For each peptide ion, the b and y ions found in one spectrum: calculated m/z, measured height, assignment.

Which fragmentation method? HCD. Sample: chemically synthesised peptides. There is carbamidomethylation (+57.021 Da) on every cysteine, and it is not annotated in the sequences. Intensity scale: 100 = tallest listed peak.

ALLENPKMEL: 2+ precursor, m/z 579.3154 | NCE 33
132.102 41 y1
185.128 85 b2
298.213 19 b3
392.185 5 y3
427.255 5 b4
520.280 20 y4
617.333 100 y5
731.376 33 y6
860.418 27 y7
897.486 11 b8
973.502 37 y8
1026.529 10 b9

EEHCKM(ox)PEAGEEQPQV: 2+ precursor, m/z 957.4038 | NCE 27
343.198 100 y3
684.277 4 b5
786.309 5 b13^2+
828.361 6 y14^2+
831.312 14 b6
834.835 6 b14^2+
898.864 21 b15^2+
1083.495 14 y10
1443.552 4 b12
1571.610 27 b13

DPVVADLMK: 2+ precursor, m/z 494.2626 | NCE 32
147.113 18 y1
213.087 47 b2
278.153 22 y2
312.155 43 b3
391.237 20 y3
411.224 7 b4
436.749 24 y8^2+
482.261 4 b5
506.264 15 y4
577.301 69 y5
597.288 3 b6
676.370 100 y6
710.372 2 b7
775.438 47 y7
872.491 2 y8

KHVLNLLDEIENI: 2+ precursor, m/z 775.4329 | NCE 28
132.102 15 y1
246.145 84 y2
266.161 12 b2
353.224 1 b6^2+
365.230 23 b3
375.187 24 y3
409.766 4 b7^2+
467.279 19 b8^2+
478.314 22 b4
488.271 5 y4
531.801 100 b9^2+
588.343 46 b10^2+
592.357 12 b5
617.314 1 y5
652.864 64 b11^2+
705.441 27 b6
709.886 37 b12^2+
732.341 2 y6
818.525 35 b7
845.425 2 y7
933.552 27 b8
958.509 1 y8
1062.594 73 b9
1072.552 1 y9
1175.678 51 b10
1185.636 1 y10
1304.721 33 b11
1418.764 1 b12

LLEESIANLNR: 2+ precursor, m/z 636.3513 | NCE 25
175.119 7 y1
227.175 88 b2
289.162 19 y2
350.709 1 y6^2+
356.218 26 b3
394.225 2 y7^2+
402.246 14 y3
458.746 1 y8^2+
485.261 17 b4
516.289 41 y4
523.267 17 y9^2+
572.293 12 b5
579.809 10 y10^2+
587.326 100 y5
685.377 5 b6
700.410 30 y6
756.414 3 b7
787.442 52 y7
870.457 1 b8
916.485 40 y8
983.541 2 b9
1045.527 74 y9
1097.584 1 b10
1158.611 6 y10

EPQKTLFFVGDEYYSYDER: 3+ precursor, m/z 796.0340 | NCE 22
175.119 4 y1
304.162 21 y2
416.677 7 y6^2+
419.188 14 y3
496.266 3 b8^2+
498.209 6 y7^2+
545.800 4 b9^2+
562.730 2 y8^2+
582.252 20 y4
631.824 3 b11^2+
648.754 4 y10^2+
669.284 73 y5
696.346 13 b12^2+
697.388 2 b6
698.289 12 y11^2+
771.823 10 y12^2+
777.877 9 b13^2+
832.347 100 y6
844.456 7 b7
845.357 4 y13^2+
859.409 4 b14^2+
991.525 8 b8
995.411 52 y7
1016.470 2 y16^2+
1090.593 5 b9
1124.453 13 y8
1147.615 3 b10
1239.480 10 y9
1296.501 57 y10
1391.684 3 b12
1395.570 8 y11

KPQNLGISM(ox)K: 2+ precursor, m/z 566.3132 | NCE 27
147.113 21 y1
226.155 26 b2
294.148 18 y2
354.214 7 b3
381.180 35 y3
419.743 2 b8^2+
468.257 1 b4
493.260 7 b9^2+
494.264 4 y4
502.266 100 y9^2+
551.286 18 y5
581.341 14 b5
638.362 7 b6
664.370 6 y6
751.446 45 b7
778.413 14 y7
838.478 21 b8
906.471 19 y8
985.514 19 b9
1003.524 58 y9

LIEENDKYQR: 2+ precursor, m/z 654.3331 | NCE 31
175.119 10 y1
227.175 31 b2
303.178 8 y2
356.218 8 b3
412.206 6 y6^2+
466.241 16 y3
476.728 11 y7^2+
485.261 2 b4
541.249 55 y8^2+
594.336 26 y4
597.791 40 y9^2+
599.304 1 b5
709.363 12 y5
714.330 2 b6
823.406 27 y6
842.425 1 b7
952.448 36 y7
1005.489 1 b8
1081.491 100 y8
1133.547 2 b9
1194.575 5 y9

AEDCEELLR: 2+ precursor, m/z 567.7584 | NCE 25
175.119 15 y1
201.087 49 b2
288.203 14 y2
316.114 15 b3
401.287 14 y3
410.205 5 y6^2+
467.719 24 y7^2+
476.145 4 b4
530.330 20 y4
532.240 8 y8^2+
605.187 3 b5
659.372 25 y5
734.230 3 b6
819.403 26 y6
847.314 3 b7
934.430 100 y7
960.398 3 b8
1063.472 3 y8

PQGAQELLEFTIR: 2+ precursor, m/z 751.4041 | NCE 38
175.119 93 y1
226.119 100 b2
283.140 65 b3
288.203 15 y2
354.177 27 b4
536.319 46 y4
665.362 43 y5
778.446 46 y6
891.530 47 y7
1020.572 62 y8
1148.631 36 y9
1219.668 29 y10
1276.690 100 y11
1404.748 16 y12

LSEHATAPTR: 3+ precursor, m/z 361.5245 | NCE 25
175.119 9 y1
187.113 15 y3^2+
201.123 4 b2
222.632 1 y4^2+
234.116 2 b4^2+
276.167 5 y2
373.219 37 y3
377.204 63 y7^2+
441.725 6 y8^2+
444.257 20 y4
467.225 5 b4
485.241 100 y9^2+
545.304 37 y5
616.341 38 y6
639.310 3 b6
710.347 2 b7
753.400 5 y7

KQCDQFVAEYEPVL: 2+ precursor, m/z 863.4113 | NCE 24
231.170 7 y2
328.223 100 y3
457.266 8 y4
489.229 2 b8^2+
532.218 1 b4
553.750 8 b9^2+
620.329 2 y5
635.282 6 b10^2+
660.277 3 b5
699.803 7 b11^2+
748.330 8 b12^2+
749.372 1 y6
797.864 5 b13^2+
807.345 6 b6
820.409 3 y7
906.414 19 b7
919.477 1 y8
977.451 13 b8
1106.494 20 b9
1269.557 16 b10
1398.599 91 b11

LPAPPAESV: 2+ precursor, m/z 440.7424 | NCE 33
118.086 100 y1
205.118 84 y2
211.144 17 b2
282.181 7 b3
379.234 34 b4
476.287 7 b5
547.324 25 b6
599.304 8 y6
676.366 23 b7
763.398 6 b8